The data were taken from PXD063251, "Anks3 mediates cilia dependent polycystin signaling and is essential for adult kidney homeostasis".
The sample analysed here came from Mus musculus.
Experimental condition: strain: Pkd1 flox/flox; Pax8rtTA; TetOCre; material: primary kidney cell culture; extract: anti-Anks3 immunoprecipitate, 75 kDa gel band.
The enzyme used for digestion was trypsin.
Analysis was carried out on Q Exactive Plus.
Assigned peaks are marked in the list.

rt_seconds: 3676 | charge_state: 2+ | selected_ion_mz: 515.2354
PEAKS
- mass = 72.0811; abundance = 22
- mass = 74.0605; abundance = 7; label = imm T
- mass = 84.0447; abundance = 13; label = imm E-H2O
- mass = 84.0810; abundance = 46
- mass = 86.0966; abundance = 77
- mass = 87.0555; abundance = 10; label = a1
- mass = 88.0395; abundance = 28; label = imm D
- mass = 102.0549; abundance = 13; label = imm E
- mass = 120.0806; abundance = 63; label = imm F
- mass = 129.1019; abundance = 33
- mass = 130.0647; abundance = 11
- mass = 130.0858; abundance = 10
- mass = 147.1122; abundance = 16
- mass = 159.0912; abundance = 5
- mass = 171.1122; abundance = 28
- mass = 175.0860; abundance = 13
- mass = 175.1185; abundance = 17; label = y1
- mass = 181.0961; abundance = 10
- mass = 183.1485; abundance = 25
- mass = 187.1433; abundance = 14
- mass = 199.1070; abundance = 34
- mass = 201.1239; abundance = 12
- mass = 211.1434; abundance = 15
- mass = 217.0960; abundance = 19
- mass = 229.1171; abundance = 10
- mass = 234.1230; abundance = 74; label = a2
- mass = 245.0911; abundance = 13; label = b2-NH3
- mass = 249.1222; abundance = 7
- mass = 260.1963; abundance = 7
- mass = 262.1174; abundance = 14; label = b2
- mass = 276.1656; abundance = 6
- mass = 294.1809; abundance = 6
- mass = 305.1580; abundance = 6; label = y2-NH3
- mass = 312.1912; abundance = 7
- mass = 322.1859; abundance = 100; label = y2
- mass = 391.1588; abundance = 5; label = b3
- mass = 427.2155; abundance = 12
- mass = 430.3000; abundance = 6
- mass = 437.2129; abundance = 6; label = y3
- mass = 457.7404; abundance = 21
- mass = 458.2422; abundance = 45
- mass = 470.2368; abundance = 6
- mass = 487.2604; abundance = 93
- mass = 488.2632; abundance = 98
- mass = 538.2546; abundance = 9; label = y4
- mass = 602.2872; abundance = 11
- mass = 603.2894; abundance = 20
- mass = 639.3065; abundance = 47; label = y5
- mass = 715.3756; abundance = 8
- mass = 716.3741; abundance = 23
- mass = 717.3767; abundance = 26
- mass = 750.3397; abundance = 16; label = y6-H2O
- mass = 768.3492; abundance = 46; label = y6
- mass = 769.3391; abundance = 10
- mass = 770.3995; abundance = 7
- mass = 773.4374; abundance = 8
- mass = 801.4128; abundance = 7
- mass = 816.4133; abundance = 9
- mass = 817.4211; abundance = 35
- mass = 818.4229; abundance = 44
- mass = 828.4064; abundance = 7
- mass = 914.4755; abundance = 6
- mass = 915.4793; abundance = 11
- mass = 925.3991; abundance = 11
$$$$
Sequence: NFETTDFR
Est. probability: 0.99
Other contenders: none
Mods: none; Formula: C45H64N12O16; Cleavages seen: 6 of 7; From protein: LIM domain only 7 (Lmo7, A0AAQ4VMW3); Neutral mass: 1028.456 Da; Order taken from the database: N1-F2
Apparently also in the isolation window: LPTIDPNTR/2 at m/z 513.78, with 211.1434: b2, 276.1656: y2, 312.1912: b3, 487.2604: y4, 602.2872: y5, 816.4133: y7